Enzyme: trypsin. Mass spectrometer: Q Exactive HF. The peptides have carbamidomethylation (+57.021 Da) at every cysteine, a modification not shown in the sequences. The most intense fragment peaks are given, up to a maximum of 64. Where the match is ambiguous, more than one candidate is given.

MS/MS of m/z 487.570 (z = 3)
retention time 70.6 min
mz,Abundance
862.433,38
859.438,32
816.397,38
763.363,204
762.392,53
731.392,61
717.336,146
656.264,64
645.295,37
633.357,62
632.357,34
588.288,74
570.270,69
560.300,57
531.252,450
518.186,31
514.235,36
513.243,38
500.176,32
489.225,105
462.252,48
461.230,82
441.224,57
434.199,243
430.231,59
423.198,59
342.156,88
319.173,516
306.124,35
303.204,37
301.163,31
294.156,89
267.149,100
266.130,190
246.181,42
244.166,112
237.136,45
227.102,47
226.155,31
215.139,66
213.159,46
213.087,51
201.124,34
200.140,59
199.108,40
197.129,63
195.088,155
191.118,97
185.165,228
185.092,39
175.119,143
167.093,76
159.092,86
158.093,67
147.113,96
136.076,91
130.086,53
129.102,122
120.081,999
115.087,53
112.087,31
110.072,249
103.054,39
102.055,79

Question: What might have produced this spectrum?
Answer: {"FFGHVEVNPDGSR": 0.99}

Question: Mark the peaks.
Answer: 102.055 imm. E | 110.072 imm. H | 112.087 imm. R-NH3 | 120.081 imm. F | 158.093 y1-NH3 | 167.093 GH-CO internal | 175.119 y1 | 185.092 PD-CO internal | 195.088 GH internal | 213.087 PD internal | 237.136 HV internal | 266.130 y5 2+ | 267.149 a2 | 294.156 GHV internal | 301.163 y3-H2O | 319.173 y3 | 342.156 FGH internal | 423.198 GHVE internal | 434.199 y4 | 441.224 FGHV internal | 461.230 a4 | 489.225 b4 | 513.243 y5-H2O | 531.252 y5 | 560.300 a5 | 588.288 b5 | 645.295 y6 | 717.336 b6 | 816.397 b7